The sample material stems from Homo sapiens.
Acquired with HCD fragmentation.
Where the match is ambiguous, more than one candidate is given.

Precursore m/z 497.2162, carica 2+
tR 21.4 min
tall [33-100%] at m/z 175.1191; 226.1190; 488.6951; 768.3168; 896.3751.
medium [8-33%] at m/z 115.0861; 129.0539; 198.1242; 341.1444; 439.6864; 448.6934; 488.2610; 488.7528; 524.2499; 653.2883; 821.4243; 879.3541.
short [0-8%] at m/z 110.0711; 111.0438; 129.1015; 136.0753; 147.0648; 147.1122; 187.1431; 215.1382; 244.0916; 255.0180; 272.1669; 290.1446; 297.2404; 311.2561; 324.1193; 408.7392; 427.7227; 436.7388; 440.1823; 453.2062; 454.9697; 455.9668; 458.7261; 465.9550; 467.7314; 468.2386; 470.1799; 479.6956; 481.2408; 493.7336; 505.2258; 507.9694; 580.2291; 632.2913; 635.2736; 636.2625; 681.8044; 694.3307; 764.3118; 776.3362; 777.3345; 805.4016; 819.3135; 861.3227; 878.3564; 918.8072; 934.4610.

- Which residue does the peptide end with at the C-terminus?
  The residue is arginine (R).

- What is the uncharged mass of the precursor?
  Computed: 992.418 Da. Method: (m/z − 1.00728) × 2.

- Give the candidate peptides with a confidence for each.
  PQDEAYDR
Confidence: secure

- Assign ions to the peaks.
  imm Y (136.0753), y1 (175.1191), a2 (198.1242), b2 (226.1190), int(QD) (244.0916), y2 (290.1446), b3-NH3 (324.1193), b3 (341.1444), y7-H2O(2+) (439.6864), y7-NH3(2+) (440.1823), y7(2+) (448.6934), y3 (453.2062), b4 (470.1799), prec-NH3(2+) (488.6951), y4 (524.2499), y5-H2O (635.2736), y5-NH3 (636.2625), y5 (653.2883), y6 (768.3168), b7 (819.3135), y7-H2O (878.3564), y7-NH3 (879.3541), y7 (896.3751)

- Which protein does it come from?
  DNA replication licensing factor MCM4 (MCM4, P33991), residues 653 to 660.